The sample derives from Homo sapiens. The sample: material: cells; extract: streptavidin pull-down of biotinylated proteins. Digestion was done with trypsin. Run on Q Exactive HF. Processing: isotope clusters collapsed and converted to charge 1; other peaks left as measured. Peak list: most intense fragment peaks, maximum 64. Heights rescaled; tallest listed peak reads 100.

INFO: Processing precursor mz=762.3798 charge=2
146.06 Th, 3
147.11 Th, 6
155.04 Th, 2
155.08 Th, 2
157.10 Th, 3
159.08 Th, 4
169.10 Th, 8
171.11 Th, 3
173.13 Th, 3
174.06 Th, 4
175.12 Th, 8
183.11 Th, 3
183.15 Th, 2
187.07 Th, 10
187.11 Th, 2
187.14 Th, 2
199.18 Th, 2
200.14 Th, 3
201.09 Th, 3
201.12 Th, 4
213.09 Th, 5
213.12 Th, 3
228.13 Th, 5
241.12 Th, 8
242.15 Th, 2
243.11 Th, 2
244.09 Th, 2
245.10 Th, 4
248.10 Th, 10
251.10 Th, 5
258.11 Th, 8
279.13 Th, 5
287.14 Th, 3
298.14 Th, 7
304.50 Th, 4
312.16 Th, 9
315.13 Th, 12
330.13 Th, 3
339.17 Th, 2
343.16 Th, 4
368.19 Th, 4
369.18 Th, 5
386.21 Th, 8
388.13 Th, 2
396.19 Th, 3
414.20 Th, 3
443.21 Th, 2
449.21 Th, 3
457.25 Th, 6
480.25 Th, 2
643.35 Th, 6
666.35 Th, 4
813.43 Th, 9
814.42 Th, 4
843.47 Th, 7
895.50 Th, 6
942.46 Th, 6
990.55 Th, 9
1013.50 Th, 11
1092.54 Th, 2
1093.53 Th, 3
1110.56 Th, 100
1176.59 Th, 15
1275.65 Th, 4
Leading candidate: GEAGVPAEFSIW(+3.99)TR
Confidence: 0.85
Theoretical neutral mass: 1522.7416 Da
Precursor mass error: +2.3 ppm
Protein match: Filamin-B (FLNB, O75369)
Protein's organism: Homo sapiens
Measured neutral mass: 1522.745 Da
Residues the ladder does not order: G1-E2, A7-E8, S10-T13
Fragment annotation: 175.12 (y1); 666.35 (y5); 813.43 (y6); 1013.50 (y8); 1110.56 (y9); 187.07 (b2); 258.11 (b3); 315.13 (b4); 414.20 (b5); 1092.54 (y9-18); 1093.53 (y9-17); 396.19 (b5-18); 159.08 (a2); 287.14 (a4); 386.21 (a5); 157.10 (GV internal); 169.10 (PA internal); 173.13 (SI-28 internal); 183.11 (SI-18 internal); 201.09 (EA internal); 201.12 (SI internal); 228.13 (AGV internal); 298.14 (PAE internal)